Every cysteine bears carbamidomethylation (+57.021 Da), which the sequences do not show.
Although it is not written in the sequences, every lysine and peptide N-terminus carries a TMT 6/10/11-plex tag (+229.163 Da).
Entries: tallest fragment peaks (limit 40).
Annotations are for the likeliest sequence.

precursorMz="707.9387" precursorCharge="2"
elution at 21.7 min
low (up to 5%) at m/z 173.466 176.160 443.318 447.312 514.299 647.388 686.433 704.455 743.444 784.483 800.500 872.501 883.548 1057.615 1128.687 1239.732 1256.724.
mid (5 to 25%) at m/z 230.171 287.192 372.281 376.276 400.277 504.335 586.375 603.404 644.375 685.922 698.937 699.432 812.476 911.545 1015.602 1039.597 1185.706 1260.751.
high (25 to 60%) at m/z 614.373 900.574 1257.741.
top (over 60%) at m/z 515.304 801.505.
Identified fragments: 376.28 y1 +K, 504.34 y2 +Q, 603.40 y3 +V, 704.46 y4 +T, 801.51 y5 +P, 900.57 y6 +V, 1015.60 y7 +D, 1128.69 y8 +L, 287.19 b1 +G, 400.28 b2 +L, 515.30 b3 +D, 614.37 b4 +V, 812.48 b6 +PT, 911.55 b7 +V, 1039.60 b8 +Q, 586.38 y3-NH3, 784.48 y5-NH3, 883.55 y6-NH3, 372.28 a2, 698.94 precursor-H2O++, 699.43 precursor-NH3++, 230.17 tag ion
Best match: GLDVPTVQK
Reliability: high, 99%
Chemical formula: C58[13C]8H113N13[15N]2O18 | Calculated monoisotopic mass: 1413.8597 Da | Precursor error: +2.2 ppm | Source protein: Uncharacterized protein (CHLRE_06g272850v5, A8HVP7) | Location: 65-73 | Observed mass: 1413.863 Da

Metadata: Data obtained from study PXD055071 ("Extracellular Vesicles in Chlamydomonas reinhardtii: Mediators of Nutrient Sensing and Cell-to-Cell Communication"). Sample species: Chlamydomonas reinhardtii. Conditions of this sample: material: extracellular vesicles from culture medium. The protease here was trypsin. The measurements used Orbitrap Fusion as the mass spectrometer and HCD for fragmentation.